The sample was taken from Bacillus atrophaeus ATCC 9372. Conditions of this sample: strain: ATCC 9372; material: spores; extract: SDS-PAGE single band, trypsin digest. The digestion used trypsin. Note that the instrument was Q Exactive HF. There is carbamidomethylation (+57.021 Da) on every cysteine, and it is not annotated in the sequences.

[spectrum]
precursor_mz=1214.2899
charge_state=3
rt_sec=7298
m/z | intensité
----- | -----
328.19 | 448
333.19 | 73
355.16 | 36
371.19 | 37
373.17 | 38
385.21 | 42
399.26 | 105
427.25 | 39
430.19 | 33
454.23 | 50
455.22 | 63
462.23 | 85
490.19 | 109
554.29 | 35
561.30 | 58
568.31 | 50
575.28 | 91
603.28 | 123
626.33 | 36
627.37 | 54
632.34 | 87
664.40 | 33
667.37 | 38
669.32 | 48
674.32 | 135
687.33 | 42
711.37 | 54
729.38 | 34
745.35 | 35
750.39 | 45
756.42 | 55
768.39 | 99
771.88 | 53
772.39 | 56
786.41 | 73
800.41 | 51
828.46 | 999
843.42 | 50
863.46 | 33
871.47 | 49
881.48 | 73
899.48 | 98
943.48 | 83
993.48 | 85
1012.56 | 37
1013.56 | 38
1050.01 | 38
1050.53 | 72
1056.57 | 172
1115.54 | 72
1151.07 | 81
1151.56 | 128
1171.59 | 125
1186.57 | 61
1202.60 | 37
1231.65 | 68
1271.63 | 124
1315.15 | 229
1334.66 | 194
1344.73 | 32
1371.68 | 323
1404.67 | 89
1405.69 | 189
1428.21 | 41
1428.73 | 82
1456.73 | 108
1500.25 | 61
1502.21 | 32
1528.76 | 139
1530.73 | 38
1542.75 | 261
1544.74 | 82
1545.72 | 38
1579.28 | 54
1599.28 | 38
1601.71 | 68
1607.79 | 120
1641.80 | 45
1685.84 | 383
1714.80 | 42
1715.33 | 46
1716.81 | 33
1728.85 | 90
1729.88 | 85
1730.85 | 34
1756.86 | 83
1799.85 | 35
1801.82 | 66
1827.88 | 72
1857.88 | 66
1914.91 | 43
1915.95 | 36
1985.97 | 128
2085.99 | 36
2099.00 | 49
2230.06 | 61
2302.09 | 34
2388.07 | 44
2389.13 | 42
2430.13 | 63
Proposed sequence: VIDVGTGSGILSIGAAMLGAESVHAYDLDPVAVESAR, 0.99
Modified residues: none
Elemental formula: C158H258N42O54S
Error: +0.7 ppm
Explained intensity: 64%
Cleavages seen: 29 of 36
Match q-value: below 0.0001
Source protein: Ribosomal protein L11 methyltransferase (prmA, A0ABM5LZ65)
Position in protein: 179-215
Species: Bacillus atrophaeus
Observed mass: 3639.848 Da
Matched peaks: b(3) 328.19, y(3) 333.19, internal LGAE 371.19, internal DVGT 373.17, internal IDVG 385.21, a(4) 399.26, b(4) 427.25, y(4) 462.23, y(5) 561.30, y(6) 632.34, b(8)-H2O 711.37, b(8) 729.38, b(9)-H2O 768.39, y(14)^2 771.88, y(14)^2 iso1 772.39, b(9) 786.41, y(8) 828.46, b(10)-H2O 881.48, b(10) 899.48, y(9) 943.48, y(19)^2 993.48, b(11) 1012.56, b(11) iso1 1013.56, y(20)^2 1050.01, y(10) 1056.57, y(21)^2 1115.54, y(22)^2 1151.07, y(11) 1171.59, y(23)^2 1186.57, y(25)^2 1271.63, y(26)^2 1315.15, y(12) 1334.66, y(27)^2 1371.68, y(13) 1405.69, y(28)^2 1428.21, y(29)^2 1456.73, y(30)^2 1500.25, y(31)^2 1528.76, y(14) 1542.75, y(32)^2 1579.28, y(33)-NH3^2 1599.28, y(33)^2 1607.79, y(15) 1641.80, y(16) 1728.85, y(17) 1857.88, y(19) 1985.97, y(20) 2099.00, y(21) 2230.06